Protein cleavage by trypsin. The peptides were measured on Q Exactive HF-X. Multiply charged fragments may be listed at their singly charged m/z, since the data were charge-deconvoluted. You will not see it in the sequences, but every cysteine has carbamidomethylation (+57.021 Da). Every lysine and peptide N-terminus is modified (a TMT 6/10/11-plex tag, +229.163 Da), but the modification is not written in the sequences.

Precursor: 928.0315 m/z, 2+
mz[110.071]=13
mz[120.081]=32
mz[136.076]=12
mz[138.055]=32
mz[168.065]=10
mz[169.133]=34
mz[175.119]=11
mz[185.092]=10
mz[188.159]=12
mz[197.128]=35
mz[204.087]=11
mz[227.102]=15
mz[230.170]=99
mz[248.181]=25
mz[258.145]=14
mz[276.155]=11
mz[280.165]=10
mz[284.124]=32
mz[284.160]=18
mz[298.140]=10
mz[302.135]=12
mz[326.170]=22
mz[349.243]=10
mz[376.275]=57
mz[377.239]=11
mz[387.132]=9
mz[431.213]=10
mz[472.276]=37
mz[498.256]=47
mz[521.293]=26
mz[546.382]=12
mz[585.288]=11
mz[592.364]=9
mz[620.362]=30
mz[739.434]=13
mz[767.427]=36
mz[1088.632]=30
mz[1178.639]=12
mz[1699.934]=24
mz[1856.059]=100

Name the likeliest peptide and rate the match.
FGSVFPSLNMAVK - 99%

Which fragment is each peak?
y1 at 376.275, y3 at 546.382, y8 at 1088.632, b1 at 377.239, b3 at 521.293, b4 at 620.362, b5 at 767.427, b9 at 1178.639, a1 at 349.243, a4 at 592.364, a5 at 739.434, F immonium at 120.081, whole tag at 230.170

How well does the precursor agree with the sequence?
The mass error is +0.3 ppm, as the calculated m/z is 928.0312.

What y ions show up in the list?
y1, y3 and y8.

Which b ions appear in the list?
b1, b3, b4, b5 and b9.